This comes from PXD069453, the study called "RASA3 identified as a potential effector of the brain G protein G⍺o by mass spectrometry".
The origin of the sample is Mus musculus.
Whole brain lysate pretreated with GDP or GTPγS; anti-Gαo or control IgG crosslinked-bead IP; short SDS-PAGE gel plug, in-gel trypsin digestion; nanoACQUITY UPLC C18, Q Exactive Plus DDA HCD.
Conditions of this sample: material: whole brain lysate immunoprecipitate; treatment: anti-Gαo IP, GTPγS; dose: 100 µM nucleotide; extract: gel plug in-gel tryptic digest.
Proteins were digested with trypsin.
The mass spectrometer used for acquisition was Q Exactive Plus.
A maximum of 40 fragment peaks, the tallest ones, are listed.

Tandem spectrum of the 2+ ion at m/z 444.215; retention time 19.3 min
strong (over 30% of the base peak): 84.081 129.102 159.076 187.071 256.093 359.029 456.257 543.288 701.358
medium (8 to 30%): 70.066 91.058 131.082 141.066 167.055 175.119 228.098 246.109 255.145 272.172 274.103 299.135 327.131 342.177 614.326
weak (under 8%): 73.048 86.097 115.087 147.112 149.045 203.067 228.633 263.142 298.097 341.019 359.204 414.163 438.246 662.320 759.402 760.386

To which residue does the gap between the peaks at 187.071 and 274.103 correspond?
Here the gap is 87.032, a match for serine (S) with its residue mass of 87.032.

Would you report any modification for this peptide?
None.

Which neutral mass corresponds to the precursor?
886.415 Da, obtained as 2 × (m/z − 1.00728).

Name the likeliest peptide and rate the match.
{"ADSASPSPR": "secure"}

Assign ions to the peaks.
175.119 -> y1 +R, 272.172 -> y2 +P, 359.204 -> y3 +S, 456.257 -> y4 +P, 228.633 -> y4²⁺, 543.288 -> y5 +S, 614.326 -> y6 +A, 701.358 -> y7 +S, 187.071 -> b2 +AD, 274.103 -> b3 +S, 255.145 -> y2-NH3, 342.177 -> y3-NH3, 438.246 -> y4-H2O, 263.142 -> y5-H2O²⁺, 256.093 -> b3-H2O, 327.131 -> b4-H2O, 414.163 -> b5-H2O, 159.076 -> a2, 246.109 -> a3, 203.067 -> internal-DS, 70.066 -> imm. P

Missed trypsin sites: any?
No missed sites.

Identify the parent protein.
G protein-regulated inducer of neurite outgrowth 1 (Gprin1, Q3UNH4), residues 616 to 624.

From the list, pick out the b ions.
b2 and b3.

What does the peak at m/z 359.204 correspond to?
m/z 359.204 = y3; the last 3 residues (SPR), charge 1+.